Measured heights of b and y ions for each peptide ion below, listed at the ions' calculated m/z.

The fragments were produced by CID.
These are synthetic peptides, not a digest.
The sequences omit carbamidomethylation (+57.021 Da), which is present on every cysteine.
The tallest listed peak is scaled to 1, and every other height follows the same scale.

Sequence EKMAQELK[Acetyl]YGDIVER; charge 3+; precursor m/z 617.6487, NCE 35
```
175.12: 0.010 y1
258.14: 0.020 b2
304.16: 0.090 y2
389.19: 0.020 b3
403.23: 0.270 y3
415.71: 0.020 b7++
426.22: 0.240 y7++
460.22: 0.040 b4
500.76: 0.530 b8++
511.27: 0.180 y8++
516.31: 0.160 y4
567.81: 0.190 y9++
582.29: 0.380 b9++
588.28: 0.070 b5
610.80: 0.060 b10++
631.34: 0.250 y5
632.33: 0.080 y10++
668.32: 0.130 b11++
688.36: 0.780 y6
696.36: 0.060 y11++
717.32: 0.040 b6
724.86: 0.200 b12++
731.88: 0.020 y12++
774.39: 0.100 b13++
797.40: 0.080 y13++
830.41: 0.130 b7
838.91: 0.080 b14++
851.43: 1.000 y7
861.45: 0.010 y14++
1000.51: 0.140 b8
1021.53: 0.100 y8
```

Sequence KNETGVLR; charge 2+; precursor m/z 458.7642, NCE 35
```
175.12: 0.090 y1
243.15: 0.030 b2
288.20: 0.040 y2
337.70: 0.020 y6++
372.19: 0.040 b3
387.27: 0.020 y3
394.72: 0.030 y7++
444.29: 0.120 y4
473.24: 0.010 b4
530.26: 0.020 b5
545.34: 0.220 y5
629.33: 0.110 b6
674.38: 0.300 y6
742.41: 0.070 b7
788.43: 1.000 y7
```

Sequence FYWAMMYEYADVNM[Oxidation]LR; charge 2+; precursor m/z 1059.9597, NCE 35
```
435.24: 0.118 y3
497.22: 0.118 b3
549.28: 0.764 y4
568.26: 0.118 b4
648.35: 0.176 y5
699.30: 0.412 b5
710.82: 0.059 y11++
763.38: 1.000 y6
811.85: 0.294 y13++
830.34: 0.470 b6
834.41: 0.823 y7
904.89: 0.176 y14++
986.43: 0.235 y15++
993.40: 0.353 b7
997.48: 0.941 y8
1122.44: 0.412 b8
1126.52: 0.706 y9
1285.51: 0.470 b9
1289.58: 0.706 y10
1356.54: 0.647 b10
1420.62: 0.529 y11
1471.57: 0.235 b11
1551.66: 0.235 y12
1570.64: 0.588 b12
1622.70: 0.118 y13
1944.80: 0.118 b15
```

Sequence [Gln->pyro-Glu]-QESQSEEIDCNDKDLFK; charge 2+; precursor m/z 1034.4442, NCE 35
```
294.18: 0.020 y2
328.11: 0.050 b3
407.27: 0.130 y3
456.17: 0.200 b4
520.25: 0.010 y8++
522.29: 0.150 y4
543.20: 0.210 b5
577.76: 0.020 y9++
634.30: 0.030 y10++
650.39: 0.320 y5
672.25: 0.070 b6
698.82: 0.080 y11++
763.35: 0.060 y12++
765.41: 0.120 y6
773.80: 0.010 b13++
801.29: 0.250 b7
806.86: 0.240 y13++
831.32: 0.020 b14++
870.89: 0.030 y14++
879.46: 0.150 y7
887.86: 0.010 b15++
914.37: 0.370 b8
961.39: 0.020 b16++
1039.49: 0.240 y8
1154.51: 1.000 y9
1189.43: 0.020 b10
1267.60: 0.490 y10
1396.64: 0.360 y11
1418.50: 0.020 b12
1525.68: 0.090 y12
1612.72: 0.100 y13
1661.62: 0.280 b14
1774.71: 0.180 b15
1921.78: 0.050 b16
```

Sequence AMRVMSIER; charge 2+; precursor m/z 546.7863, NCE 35
```
175.12: 0.377 y1
203.08: 0.051 b2
229.63: 0.020 b4++
304.16: 0.071 y2
318.16: 0.031 y5++
359.19: 0.194 b3
395.21: 0.010 b7++
417.25: 0.092 y3
445.75: 0.112 y7++
458.25: 0.082 b4
459.73: 0.020 b8++
504.28: 0.224 y4
511.27: 0.265 y8++
589.29: 0.133 b5
635.32: 0.541 y5
676.33: 0.122 b6
734.39: 0.551 y6
789.41: 0.296 b7
890.49: 0.112 y7
918.45: 1.000 b8
```

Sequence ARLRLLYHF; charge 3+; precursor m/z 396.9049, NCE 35
```
166.09: 0.190 y1
249.17: 0.010 b4++
303.15: 0.020 y2
346.69: 0.010 y5++
362.25: 0.020 b6++
443.78: 0.340 b7++
466.21: 0.020 y3
481.28: 0.020 y7++
512.31: 1.000 b8++
```

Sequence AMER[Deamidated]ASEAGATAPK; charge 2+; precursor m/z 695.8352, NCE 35
```
244.17: 0.590 y2
315.20: 0.260 y3
332.13: 0.020 b3
372.70: 0.030 y8++
416.25: 0.250 y4
451.73: 0.150 y10++
452.70: 0.090 b9++
487.29: 0.360 y5
488.21: 0.180 b10++
489.21: 0.190 b4
530.28: 0.090 y11++
544.31: 0.440 y6
560.25: 0.380 b5
594.80: 0.050 y12++
615.35: 0.870 y7
622.78: 0.280 b13++
647.28: 0.750 b6
660.32: 1.000 y13++
744.39: 0.380 y8
776.32: 0.140 b7
831.42: 0.340 y9
847.36: 0.140 b8
902.46: 0.120 y10
904.38: 0.250 b9
975.42: 0.190 b10
1059.54: 0.150 y11
1076.47: 0.320 b11
1147.50: 0.300 b12
1244.56: 0.210 b13
```

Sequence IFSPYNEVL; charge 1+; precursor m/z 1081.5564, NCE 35
```
608.31: 0.020 b5
722.35: 0.060 b6
734.37: 0.590 y6
821.40: 0.480 y7
851.39: 0.270 b7
950.46: 1.000 b8
968.47: 0.030 y8
```

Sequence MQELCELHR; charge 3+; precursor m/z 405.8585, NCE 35
```
175.12: 0.030 y1
213.13: 0.050 y3++
260.11: 0.190 b2
312.18: 0.080 y2
357.67: 0.040 y5++
389.15: 0.040 b3
414.21: 0.080 y6++
425.26: 0.050 y3
478.73: 1.000 y7++
502.23: 0.020 b4
521.23: 0.010 b8++
542.76: 0.670 y8++
554.30: 0.050 y4
714.34: 0.020 y5
791.31: 0.020 b6
```

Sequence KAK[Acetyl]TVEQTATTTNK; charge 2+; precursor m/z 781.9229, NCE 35
```
261.16: 0.130 y2
362.20: 0.220 y3
370.24: 0.190 b3
463.25: 0.290 y4
464.76: 0.080 b8++
471.29: 0.120 b4
497.25: 0.010 y9++
500.28: 0.040 b9++
546.78: 0.040 y10++
550.80: 0.060 b10++
564.30: 0.400 y5
570.36: 0.320 b5
597.30: 0.010 y11++
601.32: 0.010 b11++
635.34: 0.320 y6
651.85: 0.020 b12++
682.36: 0.190 y12++
699.40: 0.320 b6
708.87: 0.120 b13++
717.88: 0.040 y13++
736.38: 0.420 y7
827.46: 0.240 b7
864.44: 0.390 y8
928.51: 0.210 b8
993.48: 1.000 y9
999.55: 0.470 b9
1092.55: 0.610 y10
1100.59: 0.380 b10
1193.60: 0.940 y11
1201.64: 0.240 b11
1302.69: 0.190 b12
1363.71: 0.260 y12
1416.73: 0.160 b13
1434.74: 0.400 y13
```